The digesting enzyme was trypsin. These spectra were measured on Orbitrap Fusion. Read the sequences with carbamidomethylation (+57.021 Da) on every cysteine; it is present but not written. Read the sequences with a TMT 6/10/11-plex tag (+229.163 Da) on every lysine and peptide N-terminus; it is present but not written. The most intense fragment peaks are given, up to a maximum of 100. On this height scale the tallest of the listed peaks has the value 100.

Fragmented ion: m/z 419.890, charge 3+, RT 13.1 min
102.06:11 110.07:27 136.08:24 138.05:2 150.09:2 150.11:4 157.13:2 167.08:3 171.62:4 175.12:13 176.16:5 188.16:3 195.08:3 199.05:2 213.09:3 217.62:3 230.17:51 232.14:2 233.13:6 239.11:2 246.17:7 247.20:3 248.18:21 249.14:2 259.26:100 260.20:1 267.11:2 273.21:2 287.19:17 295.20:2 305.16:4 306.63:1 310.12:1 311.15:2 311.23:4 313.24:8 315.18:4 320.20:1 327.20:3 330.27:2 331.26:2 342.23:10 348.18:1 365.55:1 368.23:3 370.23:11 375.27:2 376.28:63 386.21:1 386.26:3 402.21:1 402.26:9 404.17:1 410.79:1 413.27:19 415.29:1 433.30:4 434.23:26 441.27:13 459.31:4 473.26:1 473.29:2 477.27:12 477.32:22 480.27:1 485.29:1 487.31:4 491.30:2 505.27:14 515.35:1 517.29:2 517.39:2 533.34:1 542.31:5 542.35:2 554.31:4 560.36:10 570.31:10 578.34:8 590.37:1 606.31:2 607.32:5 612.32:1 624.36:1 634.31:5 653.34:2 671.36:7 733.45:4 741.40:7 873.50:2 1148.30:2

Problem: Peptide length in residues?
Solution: Length: 7 residues.

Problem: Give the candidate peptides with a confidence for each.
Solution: GM(+15.99)AEM(+15.99)TK
Assignment confidence: firm

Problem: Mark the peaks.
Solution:
376.28  y1 +K
477.32  y2 +T
624.36  y3 +M(+15.99)
287.19  b1 +G
434.23  b2 +M(+15.99)
505.27  b3 +A
634.31  b4 +E
459.31  y2-18
560.36  y3-64
370.23  b2-64
441.27  b3-64
570.31  b4-64
477.27  a3
606.31  a4
102.06  imm. E
230.17  whole tag

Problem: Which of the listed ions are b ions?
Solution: b1, b2, b3 and b4.

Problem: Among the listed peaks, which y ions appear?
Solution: y1, y2 and y3.